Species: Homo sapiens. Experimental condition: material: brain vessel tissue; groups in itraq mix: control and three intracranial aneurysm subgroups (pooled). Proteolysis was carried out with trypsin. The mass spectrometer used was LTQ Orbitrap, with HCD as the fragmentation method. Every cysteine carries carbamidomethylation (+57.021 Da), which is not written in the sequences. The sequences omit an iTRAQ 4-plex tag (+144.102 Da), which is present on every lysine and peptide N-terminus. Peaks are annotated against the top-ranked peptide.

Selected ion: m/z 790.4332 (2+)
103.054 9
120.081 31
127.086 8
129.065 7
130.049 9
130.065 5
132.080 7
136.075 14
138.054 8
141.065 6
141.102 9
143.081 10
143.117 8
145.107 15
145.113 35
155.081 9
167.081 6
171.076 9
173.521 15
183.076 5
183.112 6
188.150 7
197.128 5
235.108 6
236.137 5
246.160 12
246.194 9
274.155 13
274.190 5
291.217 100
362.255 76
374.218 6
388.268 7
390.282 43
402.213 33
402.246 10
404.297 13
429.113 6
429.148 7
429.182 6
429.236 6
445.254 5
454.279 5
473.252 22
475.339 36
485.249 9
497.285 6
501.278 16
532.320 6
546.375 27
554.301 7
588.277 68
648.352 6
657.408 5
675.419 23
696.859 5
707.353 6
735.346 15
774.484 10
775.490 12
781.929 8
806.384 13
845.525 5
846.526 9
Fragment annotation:
291.22,y1
362.26,y2
588.28,b4
475.34,y3
402.21,b2
120.08,imm F
546.38,y4
675.42,y5
473.25,b3
735.35,b5
806.38,b6
274.16,b1
246.16,a1
774.48,y6
781.93,precursor-NH3^2
374.22,a2
707.35,a5
274.19,y1-NH3
657.41,y5-H2O
845.53,y7
445.25,a3
Peptide candidates:
1. EQADFAVEALAK (prob. 99%)
Error: +1.4 ppm
Bonds covered: 11 of 11
Measured neutral mass: 1578.852 Da